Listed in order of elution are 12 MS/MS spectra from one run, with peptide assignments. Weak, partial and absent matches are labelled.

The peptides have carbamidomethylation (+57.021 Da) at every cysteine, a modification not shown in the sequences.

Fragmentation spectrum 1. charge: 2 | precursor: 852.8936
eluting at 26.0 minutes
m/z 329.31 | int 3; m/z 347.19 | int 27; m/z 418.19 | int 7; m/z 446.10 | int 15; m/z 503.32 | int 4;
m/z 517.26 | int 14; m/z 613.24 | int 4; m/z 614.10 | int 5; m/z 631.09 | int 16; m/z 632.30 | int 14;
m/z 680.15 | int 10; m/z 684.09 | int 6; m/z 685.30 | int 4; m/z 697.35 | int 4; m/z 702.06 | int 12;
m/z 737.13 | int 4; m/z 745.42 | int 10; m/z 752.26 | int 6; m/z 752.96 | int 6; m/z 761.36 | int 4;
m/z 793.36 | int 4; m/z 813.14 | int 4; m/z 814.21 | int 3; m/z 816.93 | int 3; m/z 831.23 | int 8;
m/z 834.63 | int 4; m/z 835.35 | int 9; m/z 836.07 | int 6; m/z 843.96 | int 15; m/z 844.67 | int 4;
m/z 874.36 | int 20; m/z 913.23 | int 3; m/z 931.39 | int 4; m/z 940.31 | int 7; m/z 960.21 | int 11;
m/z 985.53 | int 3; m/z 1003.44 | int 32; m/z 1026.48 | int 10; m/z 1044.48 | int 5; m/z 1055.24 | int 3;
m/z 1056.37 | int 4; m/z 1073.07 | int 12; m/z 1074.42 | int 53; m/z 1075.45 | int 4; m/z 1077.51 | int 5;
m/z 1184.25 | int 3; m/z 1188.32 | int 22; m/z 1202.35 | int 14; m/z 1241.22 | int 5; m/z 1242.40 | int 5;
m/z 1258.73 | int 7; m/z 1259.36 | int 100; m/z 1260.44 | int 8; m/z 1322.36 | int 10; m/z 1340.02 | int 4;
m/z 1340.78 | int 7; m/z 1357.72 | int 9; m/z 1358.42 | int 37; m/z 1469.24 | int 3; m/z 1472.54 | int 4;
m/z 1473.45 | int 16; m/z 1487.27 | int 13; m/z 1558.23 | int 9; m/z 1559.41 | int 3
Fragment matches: y3 or b3 (347.19); a4 (418.19); b4 (446.10); y5 (517.26); b6-H2O (613.24); b6 (631.09); y13++ (680.15); b7-H2O (684.09); b7 (702.06); y14++ (737.13); y7 (745.42); b8-H2O (813.14); b8 (831.23); parent-H2O++ (843.96); y8 (874.36); b9 (960.21); y9 (1003.44); b10-H2O (1055.24); b10 (1073.07); y10 (1074.42); y10 13C (1075.45); b11 (1188.32); y11 (1202.35); y12 (1259.36); y12 13C (1260.44); y13 or b13 (1358.42); y14 (1473.45); b14 (1487.27)
Leading candidate: CADVGQAEELDGLEAK [0.99]

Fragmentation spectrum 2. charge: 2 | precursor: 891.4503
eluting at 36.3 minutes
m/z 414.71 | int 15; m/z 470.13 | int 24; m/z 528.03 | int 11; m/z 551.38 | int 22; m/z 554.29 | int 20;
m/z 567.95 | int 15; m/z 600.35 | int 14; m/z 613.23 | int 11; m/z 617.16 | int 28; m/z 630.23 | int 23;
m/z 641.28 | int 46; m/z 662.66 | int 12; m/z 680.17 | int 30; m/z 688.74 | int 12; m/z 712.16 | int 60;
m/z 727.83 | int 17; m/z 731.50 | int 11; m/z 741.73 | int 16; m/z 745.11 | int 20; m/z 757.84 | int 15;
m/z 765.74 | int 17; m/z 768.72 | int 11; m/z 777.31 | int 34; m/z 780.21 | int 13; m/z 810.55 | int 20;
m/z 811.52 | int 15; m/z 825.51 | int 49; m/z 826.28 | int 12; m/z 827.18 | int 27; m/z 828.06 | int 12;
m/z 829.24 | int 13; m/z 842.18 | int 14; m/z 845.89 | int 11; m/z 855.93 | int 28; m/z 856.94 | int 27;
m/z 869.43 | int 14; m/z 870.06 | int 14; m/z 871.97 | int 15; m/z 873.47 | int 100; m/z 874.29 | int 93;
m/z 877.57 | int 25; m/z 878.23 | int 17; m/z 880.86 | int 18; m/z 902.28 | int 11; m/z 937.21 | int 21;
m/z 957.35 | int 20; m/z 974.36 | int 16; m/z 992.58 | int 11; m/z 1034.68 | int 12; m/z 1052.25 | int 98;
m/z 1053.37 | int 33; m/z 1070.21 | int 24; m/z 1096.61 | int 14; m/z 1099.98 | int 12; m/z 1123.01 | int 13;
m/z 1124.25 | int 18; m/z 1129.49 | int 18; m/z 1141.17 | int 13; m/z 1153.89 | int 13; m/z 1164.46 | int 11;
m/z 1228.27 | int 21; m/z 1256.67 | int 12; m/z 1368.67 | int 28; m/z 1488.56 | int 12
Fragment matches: y4 (554.29); b6-H2O (613.23); y5 (641.28); y6 (712.16); y13++ (741.73); y7 (825.51); b8-NH3 (827.18); b8-NH3 13C (828.06); b9 (957.35); y9 (1052.25); y9 13C (1053.37); y12 (1368.67); b14-H2O (1488.56)
Leading candidate: VSLNCGVNLIASDYTR [0.99]

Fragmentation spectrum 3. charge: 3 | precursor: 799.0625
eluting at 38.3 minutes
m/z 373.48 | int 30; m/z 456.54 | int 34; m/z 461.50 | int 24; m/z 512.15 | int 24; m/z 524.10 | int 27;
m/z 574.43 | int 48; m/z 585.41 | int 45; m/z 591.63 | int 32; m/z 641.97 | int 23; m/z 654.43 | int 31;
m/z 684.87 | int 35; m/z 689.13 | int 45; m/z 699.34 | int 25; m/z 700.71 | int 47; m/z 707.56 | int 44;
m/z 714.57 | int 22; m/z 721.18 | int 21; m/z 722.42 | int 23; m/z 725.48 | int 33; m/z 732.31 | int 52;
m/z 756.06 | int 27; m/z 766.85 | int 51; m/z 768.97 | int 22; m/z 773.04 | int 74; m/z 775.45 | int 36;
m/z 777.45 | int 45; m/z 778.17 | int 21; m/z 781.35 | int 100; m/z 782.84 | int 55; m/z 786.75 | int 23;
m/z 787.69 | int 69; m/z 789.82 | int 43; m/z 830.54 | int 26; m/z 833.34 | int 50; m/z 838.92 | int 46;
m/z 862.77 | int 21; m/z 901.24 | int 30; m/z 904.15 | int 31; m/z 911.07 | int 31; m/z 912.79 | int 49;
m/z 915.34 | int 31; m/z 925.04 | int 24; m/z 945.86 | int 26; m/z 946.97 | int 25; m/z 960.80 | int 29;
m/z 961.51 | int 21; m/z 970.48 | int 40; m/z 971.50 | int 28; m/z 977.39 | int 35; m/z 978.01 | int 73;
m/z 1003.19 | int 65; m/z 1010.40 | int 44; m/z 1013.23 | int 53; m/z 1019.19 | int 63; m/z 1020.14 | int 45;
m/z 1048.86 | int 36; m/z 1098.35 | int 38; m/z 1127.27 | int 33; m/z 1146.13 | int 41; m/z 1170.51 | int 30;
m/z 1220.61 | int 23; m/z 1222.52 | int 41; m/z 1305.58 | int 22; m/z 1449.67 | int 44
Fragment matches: y6 (574.43); y13++ (689.13); y19+++ (699.34); b12++ (725.48); y14++ (766.85); y9 (833.34); y16++ (912.79); y17++ (977.39); y18++ (1013.23); y19++ (1048.86); y20++ (1098.35); b12 (1449.67)
Leading candidate: TVVAAEYERPFWLSN(deam)GANGGQK [0.70]; alternatively TVVAAEYERPFWLSNGAN(deam)GGQK [0.20]

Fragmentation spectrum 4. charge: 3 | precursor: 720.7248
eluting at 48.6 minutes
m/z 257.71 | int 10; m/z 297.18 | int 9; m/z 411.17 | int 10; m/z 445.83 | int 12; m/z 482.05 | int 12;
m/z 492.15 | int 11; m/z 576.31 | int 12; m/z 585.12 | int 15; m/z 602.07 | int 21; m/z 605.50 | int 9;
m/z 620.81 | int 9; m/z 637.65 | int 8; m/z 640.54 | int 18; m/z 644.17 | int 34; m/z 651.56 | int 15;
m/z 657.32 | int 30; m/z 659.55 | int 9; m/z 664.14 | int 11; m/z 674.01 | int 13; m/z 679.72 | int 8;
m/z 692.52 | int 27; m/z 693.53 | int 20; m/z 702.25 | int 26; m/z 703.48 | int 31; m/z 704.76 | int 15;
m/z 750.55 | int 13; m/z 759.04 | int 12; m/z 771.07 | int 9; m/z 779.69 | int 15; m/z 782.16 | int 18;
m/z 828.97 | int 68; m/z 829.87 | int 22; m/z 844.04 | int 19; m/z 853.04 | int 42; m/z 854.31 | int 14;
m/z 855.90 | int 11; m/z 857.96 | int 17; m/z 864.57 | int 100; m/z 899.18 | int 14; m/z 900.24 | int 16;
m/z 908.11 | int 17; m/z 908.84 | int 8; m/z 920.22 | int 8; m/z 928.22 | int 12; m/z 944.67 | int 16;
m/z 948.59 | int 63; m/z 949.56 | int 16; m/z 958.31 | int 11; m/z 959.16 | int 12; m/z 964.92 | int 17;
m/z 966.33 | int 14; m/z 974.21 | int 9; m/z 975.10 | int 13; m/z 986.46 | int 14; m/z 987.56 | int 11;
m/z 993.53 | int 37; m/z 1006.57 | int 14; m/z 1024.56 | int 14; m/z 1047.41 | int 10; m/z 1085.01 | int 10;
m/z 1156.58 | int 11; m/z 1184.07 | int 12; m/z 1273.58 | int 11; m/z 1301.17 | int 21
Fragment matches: b7 (644.17); b13++ (651.56); y14++ (759.04); b15-H2O++ (771.07); y16++ (853.04); b17++ (864.57); b18++ (908.84); b19++ (958.31); b20++ (993.53)
Leading candidate: VISGVGMPQFTAIQEVASVAR [0.40]

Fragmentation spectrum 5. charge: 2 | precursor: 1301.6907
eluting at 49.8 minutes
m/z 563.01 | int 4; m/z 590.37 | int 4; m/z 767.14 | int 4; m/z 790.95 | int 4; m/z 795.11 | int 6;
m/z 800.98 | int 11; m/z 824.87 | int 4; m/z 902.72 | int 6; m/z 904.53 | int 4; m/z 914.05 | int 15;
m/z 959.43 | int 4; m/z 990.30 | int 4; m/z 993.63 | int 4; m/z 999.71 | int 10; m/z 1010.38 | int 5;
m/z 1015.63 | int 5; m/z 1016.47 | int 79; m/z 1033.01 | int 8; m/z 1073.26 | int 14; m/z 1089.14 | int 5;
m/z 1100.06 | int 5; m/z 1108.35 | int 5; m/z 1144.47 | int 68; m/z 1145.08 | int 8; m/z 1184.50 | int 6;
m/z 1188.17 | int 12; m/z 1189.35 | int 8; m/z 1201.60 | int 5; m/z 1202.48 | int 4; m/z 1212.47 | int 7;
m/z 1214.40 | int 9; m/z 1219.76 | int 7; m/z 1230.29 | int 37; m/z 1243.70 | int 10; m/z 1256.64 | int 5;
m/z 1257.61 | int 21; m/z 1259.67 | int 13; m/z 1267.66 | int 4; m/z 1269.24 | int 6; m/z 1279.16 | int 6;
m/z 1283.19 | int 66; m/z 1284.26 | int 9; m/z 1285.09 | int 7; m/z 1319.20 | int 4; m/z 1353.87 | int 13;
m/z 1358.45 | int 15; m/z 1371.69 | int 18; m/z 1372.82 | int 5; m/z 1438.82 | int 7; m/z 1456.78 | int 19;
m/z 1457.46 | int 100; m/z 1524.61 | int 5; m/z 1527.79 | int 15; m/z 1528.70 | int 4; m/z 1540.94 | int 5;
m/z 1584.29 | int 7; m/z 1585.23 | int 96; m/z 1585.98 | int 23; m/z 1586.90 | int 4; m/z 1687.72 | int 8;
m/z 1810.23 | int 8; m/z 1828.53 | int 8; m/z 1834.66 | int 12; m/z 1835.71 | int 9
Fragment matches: y8 (1016.47); y9 (1144.47); b12-H2O (1212.47); b12 (1230.29); y10 (1243.70); b14 (1358.45); y12 (1371.69); y12 13C (1372.82); b15 (1457.46); y14 (1527.79); y14 13C (1528.70); y15 (1687.72); y16 (1834.66); y16 13C (1835.71)
Leading candidate: VLDGAIVVFCGVAGVQPQTETVWR with an M+1 precursor [0.90]

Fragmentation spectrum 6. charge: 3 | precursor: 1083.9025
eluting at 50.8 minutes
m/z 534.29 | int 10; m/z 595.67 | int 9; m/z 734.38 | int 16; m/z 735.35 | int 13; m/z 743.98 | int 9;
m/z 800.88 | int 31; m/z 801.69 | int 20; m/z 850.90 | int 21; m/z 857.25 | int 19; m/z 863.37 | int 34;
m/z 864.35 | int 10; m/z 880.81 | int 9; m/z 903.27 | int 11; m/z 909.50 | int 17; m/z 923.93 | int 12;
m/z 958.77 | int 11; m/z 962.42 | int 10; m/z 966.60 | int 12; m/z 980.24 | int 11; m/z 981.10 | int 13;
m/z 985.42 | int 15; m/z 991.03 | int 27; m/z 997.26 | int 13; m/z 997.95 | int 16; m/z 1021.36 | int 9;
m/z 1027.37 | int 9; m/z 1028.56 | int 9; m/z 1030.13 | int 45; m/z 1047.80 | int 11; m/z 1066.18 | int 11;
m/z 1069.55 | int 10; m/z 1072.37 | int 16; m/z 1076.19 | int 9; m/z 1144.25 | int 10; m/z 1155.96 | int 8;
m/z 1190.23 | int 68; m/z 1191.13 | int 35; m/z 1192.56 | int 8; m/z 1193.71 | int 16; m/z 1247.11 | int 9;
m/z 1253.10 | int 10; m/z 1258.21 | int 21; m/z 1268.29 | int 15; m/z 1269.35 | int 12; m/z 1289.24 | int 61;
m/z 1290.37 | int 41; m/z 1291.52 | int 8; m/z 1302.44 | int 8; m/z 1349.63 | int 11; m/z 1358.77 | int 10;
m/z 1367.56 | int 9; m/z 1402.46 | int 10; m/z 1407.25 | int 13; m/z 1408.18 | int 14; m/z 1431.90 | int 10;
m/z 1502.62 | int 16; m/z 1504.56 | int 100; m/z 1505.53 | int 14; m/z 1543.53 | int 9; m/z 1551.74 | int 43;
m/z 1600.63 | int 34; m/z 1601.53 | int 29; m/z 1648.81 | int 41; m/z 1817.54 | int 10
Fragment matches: y4 (534.29); y10++ (595.67); y6 (734.38); y14++ (800.88); y7 (863.37); y7 13C (864.35); y15++ (880.81); y16++ (909.50); b17++ (923.93); y8 (962.42); b18++ (980.24); b9 (985.42); y17++ (991.03); b19++ (1030.13); y18++ (1047.80); y19++ or y9 (1076.19); b21++ (1144.25); y10 (1190.23); y10 13C (1191.13); b22++ (1193.71); b23++ (1258.21); y11 (1289.24); y11 13C (1290.37); y12 (1402.46); y25++ (1407.25); b27++ (1502.62); y27++ (1504.56); b28++ (1551.74); y14 (1600.63); y14 13C (1601.53); b15 (1648.81); y16 (1817.54)
Leading candidate: IKPPYFPAAIGLYGCPTIVNNVESLCQVK with an M+1 precursor [0.99]

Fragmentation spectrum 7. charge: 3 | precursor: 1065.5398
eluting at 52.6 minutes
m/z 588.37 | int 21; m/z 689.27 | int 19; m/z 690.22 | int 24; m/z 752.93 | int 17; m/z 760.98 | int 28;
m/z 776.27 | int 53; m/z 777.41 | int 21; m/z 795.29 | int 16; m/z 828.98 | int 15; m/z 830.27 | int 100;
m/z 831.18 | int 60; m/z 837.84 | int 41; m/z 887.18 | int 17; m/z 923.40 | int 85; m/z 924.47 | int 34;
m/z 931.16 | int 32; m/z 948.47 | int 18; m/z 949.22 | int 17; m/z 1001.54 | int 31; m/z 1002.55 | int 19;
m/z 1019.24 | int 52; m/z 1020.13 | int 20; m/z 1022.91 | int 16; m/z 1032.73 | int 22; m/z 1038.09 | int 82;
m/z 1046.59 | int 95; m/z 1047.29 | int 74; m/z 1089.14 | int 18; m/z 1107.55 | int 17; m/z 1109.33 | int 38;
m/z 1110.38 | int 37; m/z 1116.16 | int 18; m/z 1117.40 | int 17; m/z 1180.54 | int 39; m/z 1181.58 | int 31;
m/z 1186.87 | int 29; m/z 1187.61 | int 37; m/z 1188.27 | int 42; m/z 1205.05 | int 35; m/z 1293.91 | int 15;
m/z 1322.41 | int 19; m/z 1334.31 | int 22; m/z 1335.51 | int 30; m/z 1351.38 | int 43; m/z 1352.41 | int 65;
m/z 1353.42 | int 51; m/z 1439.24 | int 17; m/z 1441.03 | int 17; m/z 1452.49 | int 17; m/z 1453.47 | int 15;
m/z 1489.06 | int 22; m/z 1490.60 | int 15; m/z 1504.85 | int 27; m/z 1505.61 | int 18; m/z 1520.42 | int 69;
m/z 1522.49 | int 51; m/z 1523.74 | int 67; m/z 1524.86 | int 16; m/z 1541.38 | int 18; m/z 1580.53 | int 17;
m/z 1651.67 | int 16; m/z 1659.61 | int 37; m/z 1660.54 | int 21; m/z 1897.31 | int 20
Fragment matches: y14++ (760.98); y7 (795.29); b16-H2O++ (828.98); b16++ (837.84); y9-NH3 (948.47); y20++ (1047.29); b28++ (1489.06); y28++ (1490.60); y15 (1651.67)
Leading candidate: TLIKN(deam)GCTLVAEGANMPTDLEGIETYLAAK [0.70]

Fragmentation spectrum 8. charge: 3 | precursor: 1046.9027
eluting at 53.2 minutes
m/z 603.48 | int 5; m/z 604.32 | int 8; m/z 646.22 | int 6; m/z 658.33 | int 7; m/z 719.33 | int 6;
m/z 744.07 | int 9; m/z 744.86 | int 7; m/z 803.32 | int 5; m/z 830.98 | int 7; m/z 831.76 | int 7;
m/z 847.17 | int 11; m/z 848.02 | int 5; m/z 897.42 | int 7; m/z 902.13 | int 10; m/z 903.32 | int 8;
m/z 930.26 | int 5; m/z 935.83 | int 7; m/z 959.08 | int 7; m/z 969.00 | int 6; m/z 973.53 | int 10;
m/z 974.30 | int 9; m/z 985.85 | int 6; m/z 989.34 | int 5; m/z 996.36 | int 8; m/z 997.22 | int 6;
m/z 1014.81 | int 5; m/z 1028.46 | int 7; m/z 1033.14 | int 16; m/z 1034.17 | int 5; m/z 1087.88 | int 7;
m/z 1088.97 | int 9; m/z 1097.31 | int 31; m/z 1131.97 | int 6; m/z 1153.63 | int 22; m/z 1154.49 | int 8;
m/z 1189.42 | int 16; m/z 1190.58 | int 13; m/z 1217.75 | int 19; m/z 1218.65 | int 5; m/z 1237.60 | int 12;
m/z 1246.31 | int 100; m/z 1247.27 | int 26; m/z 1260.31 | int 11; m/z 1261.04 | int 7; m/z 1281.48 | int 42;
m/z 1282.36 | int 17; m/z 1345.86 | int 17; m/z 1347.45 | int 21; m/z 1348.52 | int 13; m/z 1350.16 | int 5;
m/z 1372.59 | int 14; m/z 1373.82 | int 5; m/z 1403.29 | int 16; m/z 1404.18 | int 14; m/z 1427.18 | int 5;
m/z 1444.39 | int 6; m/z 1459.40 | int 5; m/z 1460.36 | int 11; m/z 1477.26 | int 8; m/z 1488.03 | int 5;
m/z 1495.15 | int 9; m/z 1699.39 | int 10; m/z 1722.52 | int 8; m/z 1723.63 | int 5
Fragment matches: b6 (646.22); y7 (658.33); y18++ (847.17); y20++ (969.00); y10 (996.36); y10 13C (997.22); b20++ (1014.81); y21++ (1033.14); y22++ (1097.31); y23++ (1153.63); y24++ (1217.75); y25++ (1246.31); y26++ (1281.48); y27++ (1345.86); y28++ (1403.29)
Leading candidate: AFLDQAGQLQQMLSAGTGLPLPLKPAGQASK with an M+2 precursor [0.98]

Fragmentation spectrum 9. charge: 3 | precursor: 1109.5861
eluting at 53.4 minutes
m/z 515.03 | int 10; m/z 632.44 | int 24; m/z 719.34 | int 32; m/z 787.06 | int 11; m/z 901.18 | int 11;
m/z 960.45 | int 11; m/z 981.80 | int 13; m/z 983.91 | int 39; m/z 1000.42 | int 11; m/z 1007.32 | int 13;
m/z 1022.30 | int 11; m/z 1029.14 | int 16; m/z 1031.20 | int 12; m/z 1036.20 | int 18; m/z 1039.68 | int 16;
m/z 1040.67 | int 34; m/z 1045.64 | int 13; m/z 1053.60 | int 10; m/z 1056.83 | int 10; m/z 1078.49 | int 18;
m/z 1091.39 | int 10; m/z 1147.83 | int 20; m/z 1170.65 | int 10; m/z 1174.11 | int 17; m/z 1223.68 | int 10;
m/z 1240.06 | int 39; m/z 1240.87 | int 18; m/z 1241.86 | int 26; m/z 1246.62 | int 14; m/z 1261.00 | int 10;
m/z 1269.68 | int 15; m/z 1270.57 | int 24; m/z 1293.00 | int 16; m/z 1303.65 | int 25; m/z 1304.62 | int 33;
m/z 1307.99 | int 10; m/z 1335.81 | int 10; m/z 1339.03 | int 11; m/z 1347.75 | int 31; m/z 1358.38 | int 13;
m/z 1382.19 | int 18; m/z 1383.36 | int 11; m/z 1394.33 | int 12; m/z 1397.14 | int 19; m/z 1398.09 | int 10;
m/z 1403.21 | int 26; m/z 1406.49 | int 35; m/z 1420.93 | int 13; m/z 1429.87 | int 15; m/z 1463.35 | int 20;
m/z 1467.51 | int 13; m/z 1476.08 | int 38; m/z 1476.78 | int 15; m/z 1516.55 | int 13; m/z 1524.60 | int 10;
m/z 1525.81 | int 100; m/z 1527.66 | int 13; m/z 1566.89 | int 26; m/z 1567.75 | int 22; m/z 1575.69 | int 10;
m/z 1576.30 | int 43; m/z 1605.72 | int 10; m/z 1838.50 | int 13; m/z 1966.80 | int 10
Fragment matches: y5 (632.44); y6 (719.34); y8 (960.45); b22++ (983.91); y20++ (1029.14); b23++ (1040.67); y21++ (1078.49); b13 (1170.65); b27++ (1240.06); y25++ (1241.86); y11 (1246.62); b14 (1269.68); y26++ (1270.57); b28++ (1304.62); b29++ (1347.75); b30-H2O++ (1403.21); y29++ (1406.49); b31-H2O++ (1467.51); b31++ (1476.08); b32++ (1525.81); b33++ (1576.30); b22 (1966.80)
Leading candidate: GACIIGQSGGPTAVINASALGAIQSALQSEQVTR with an M+1 precursor [0.90]

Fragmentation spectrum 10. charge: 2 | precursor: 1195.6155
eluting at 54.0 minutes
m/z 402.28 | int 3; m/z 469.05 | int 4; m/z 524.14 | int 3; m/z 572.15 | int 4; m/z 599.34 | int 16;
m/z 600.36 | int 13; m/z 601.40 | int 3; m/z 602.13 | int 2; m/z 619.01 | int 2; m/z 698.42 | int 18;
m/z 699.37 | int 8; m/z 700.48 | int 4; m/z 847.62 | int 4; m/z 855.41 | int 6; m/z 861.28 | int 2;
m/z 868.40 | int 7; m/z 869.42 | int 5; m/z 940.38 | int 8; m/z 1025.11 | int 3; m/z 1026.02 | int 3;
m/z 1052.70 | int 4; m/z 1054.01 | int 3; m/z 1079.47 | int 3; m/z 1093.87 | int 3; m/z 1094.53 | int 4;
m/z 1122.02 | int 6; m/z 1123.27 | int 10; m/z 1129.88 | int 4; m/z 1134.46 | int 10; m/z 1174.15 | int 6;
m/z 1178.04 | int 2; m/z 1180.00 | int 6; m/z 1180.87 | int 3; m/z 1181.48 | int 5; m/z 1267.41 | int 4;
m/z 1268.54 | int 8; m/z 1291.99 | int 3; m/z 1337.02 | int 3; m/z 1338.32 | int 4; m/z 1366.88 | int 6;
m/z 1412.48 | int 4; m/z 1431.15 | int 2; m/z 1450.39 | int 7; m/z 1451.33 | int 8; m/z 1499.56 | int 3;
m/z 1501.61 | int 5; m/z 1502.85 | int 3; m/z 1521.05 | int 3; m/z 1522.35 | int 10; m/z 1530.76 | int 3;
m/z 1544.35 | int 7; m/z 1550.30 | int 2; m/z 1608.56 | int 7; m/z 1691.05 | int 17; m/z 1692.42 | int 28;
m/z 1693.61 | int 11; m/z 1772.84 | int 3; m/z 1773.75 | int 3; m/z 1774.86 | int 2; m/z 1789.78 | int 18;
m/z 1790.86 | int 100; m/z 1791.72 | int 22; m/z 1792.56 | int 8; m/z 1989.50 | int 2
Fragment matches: b4-H2O (469.05); a5 (572.15); y5 (599.34); y6 (698.42); y6 13C (699.37); y8 (868.40); y10 (1052.70); a9 (1094.53); y11 (1123.27); a10 (1181.48); y14 (1366.88); y17 (1789.78); b17 (1790.86); b17 13C (1791.72)
Leading candidate: MPEELPYYVSGALAGIVPTPER with an M+1 precursor [0.99]

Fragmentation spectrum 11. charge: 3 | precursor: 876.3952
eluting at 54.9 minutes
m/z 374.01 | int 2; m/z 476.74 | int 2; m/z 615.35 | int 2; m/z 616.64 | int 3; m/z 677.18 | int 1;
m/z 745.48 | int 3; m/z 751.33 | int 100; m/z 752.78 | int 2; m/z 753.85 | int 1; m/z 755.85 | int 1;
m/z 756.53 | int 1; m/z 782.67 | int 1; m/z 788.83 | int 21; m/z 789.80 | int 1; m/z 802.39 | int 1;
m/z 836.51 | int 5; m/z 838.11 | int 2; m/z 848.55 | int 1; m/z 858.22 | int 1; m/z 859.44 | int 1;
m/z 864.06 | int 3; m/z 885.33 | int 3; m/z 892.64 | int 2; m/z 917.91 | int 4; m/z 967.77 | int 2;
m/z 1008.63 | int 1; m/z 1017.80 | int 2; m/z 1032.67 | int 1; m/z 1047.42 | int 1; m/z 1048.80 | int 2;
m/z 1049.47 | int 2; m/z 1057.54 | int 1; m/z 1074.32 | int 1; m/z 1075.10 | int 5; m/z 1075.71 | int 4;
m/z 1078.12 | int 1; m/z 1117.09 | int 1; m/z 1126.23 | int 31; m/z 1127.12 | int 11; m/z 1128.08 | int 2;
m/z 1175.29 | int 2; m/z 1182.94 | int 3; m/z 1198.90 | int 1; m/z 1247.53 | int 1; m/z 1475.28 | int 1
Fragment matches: y19+++ (751.33); b13-H2O++ (752.78); y20+++ (788.83); y15++ (917.91); y17++ (1017.80); y19++ (1126.23); y20++ (1182.94)
Leading candidate: DFLTDTVDNIICDNAETTEHM(ox)R with an M+1 precursor [0.80]

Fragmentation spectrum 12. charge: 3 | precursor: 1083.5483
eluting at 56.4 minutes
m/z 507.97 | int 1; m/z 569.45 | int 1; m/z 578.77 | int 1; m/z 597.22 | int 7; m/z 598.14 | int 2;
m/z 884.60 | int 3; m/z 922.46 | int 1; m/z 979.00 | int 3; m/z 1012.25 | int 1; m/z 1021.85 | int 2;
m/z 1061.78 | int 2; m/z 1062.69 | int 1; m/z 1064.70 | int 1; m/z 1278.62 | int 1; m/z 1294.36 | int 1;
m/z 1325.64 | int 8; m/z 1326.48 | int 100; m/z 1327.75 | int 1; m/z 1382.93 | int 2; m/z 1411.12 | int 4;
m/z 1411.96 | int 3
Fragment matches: b6 (597.22); b6 13C (598.14); y24+++ (884.60); y27+++ (979.00); y28+++ (1021.85); y24++ (1326.48); y25++ (1382.93); y26++ (1411.12)
Leading candidate: LAELGIPGNM(ox)IVSMDTPLFELVEGEGDKEK with an M+1 precursor [0.30]; alternatively LAELGIP(ox)GNMIVSMDTPLFELVEGEGDKEK with an M+1 precursor [0.10]; alternatively LAELGIPGNMIVSM(ox)DTPLFELVEGEGDKEK with an M+1 precursor [0.10]

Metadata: Sampled organism(s): Akkermansia muciniphila ATCC BAA-835. Experimental condition: strain: Muc T (ATCC BAA-835); material: cells; genotype: wild type; medium: basal medium with 0.5% purified mucin; time: 15 h. Enzyme used for proteolysis: trypsin. Spectra from LTQ Orbitrap, fragmentation method CID. Low-resolution MS/MS; allow 0.5 m/z on fragment masses.